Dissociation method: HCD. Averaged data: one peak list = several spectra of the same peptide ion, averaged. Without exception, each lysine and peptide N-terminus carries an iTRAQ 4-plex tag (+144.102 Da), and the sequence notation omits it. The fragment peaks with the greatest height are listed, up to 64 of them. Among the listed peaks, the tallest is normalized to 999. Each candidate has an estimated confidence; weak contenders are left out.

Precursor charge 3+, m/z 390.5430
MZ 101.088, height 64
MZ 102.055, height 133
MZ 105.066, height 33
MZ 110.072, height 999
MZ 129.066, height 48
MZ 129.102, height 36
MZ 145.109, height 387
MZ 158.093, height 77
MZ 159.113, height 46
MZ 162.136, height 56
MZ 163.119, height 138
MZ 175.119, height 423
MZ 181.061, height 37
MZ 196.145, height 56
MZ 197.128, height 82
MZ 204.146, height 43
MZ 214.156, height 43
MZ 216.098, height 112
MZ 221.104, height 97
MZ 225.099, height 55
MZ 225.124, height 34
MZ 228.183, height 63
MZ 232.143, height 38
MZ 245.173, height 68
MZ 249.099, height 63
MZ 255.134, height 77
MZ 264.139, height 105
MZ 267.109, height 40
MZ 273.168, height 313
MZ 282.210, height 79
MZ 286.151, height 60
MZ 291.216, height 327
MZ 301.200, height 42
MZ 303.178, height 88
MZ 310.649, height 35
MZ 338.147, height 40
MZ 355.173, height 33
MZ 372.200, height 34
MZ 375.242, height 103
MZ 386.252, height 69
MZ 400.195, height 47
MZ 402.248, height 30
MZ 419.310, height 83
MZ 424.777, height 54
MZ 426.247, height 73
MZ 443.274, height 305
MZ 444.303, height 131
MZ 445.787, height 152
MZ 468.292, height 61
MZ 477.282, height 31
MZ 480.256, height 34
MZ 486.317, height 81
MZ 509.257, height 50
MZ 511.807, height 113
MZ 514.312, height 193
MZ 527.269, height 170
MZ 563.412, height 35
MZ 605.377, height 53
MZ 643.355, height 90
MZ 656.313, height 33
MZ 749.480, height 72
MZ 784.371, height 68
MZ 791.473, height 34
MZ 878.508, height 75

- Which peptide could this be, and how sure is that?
  QLGAEHSQR, confident, 99%

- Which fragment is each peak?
  * 102.055 = immonium E
* 110.072 = immonium H
* 129.066 = internal GA
* 145.109 = tag ion
* 158.093 = y1-NH3
* 175.119 = y1
* 216.098 = internal SQ
* 225.099 = internal HS
* 245.173 = a1
* 249.099 = internal EH-H2O
* 255.134 = y4-H2O(2+)
* 264.139 = y4(2+)
* 267.109 = internal EH
* 273.168 = b1
* 286.151 = y2-NH3
* 303.178 = y2
* 338.147 = internal AEH
* 355.173 = y6-H2O(2+)
* 372.200 = y3-H2O
* 386.252 = b2
* 426.247 = b3-NH3
* 443.274 = b3
* 486.317 = a4
* 509.257 = y4-H2O
* 514.312 = b4
* 527.269 = y4
* 643.355 = b5
* 656.313 = y5
* 784.371 = y7

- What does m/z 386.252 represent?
  m/z 386.252 is b2: the first 2 residues (QL), charge 1+.

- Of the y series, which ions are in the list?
  y1, y2, y4, y5 and y7.

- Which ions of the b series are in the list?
  b1, b2, b3, b4 and b5.